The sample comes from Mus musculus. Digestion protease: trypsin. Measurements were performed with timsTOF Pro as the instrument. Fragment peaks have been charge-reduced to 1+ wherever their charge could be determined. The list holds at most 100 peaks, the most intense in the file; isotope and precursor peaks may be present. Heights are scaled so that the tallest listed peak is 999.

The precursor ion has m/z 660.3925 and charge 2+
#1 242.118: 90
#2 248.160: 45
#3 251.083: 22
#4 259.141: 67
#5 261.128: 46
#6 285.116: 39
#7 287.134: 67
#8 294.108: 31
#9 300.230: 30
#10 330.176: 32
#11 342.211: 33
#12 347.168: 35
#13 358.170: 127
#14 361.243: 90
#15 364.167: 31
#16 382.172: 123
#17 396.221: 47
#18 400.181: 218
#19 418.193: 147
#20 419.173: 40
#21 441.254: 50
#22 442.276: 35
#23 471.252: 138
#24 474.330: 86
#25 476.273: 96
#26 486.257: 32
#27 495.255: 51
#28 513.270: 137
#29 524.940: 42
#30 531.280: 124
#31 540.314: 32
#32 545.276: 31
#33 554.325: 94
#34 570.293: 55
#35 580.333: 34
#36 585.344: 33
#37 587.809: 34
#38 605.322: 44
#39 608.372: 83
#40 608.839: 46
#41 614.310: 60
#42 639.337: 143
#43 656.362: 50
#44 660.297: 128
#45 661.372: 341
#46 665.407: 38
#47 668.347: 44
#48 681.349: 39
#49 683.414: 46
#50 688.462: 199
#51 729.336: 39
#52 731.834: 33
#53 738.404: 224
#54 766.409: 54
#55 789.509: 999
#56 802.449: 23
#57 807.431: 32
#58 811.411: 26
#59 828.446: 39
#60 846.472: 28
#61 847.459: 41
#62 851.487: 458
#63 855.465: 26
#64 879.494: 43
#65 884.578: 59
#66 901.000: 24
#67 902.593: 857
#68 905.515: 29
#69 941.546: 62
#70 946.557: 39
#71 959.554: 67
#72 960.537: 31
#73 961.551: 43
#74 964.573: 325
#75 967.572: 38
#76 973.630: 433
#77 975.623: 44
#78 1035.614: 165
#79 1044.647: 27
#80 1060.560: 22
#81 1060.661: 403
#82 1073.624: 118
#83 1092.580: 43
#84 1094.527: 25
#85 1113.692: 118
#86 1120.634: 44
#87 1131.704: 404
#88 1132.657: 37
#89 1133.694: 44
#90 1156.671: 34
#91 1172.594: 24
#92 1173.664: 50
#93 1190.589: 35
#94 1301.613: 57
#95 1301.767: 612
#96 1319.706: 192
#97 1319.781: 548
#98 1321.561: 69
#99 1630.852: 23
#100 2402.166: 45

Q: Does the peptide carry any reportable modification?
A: Yes, record hydroxyisobutyrylation on K8.

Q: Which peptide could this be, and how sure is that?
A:
#1 STASALTK(hib)LLTK - 90%

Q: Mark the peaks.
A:
- b(3)-18, 242.118
- y(2), 248.160
- y(3), 361.243
- b(5)-18, 400.181
- b(5), 418.193
- y(4), 474.330
- b(6)-18, 513.270
- b(6), 531.280
- y(11)-17^2, 608.372
- b(7)-18, 614.310
- y(5), 688.462
- y(6), 789.509
- b(8)-18, 828.446
- b(8), 846.472
- y(7)-18, 884.578
- y(7), 902.593
- b(9)-18, 941.546
- b(9), 959.554
- y(8), 973.630
- y(9), 1060.661
- y(10)-18, 1113.692
- y(10), 1131.704
- b(11), 1173.664
- prec, 1319.781

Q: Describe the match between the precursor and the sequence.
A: The calculated m/z equals 660.3927; accordingly, the error equals -0.3 ppm.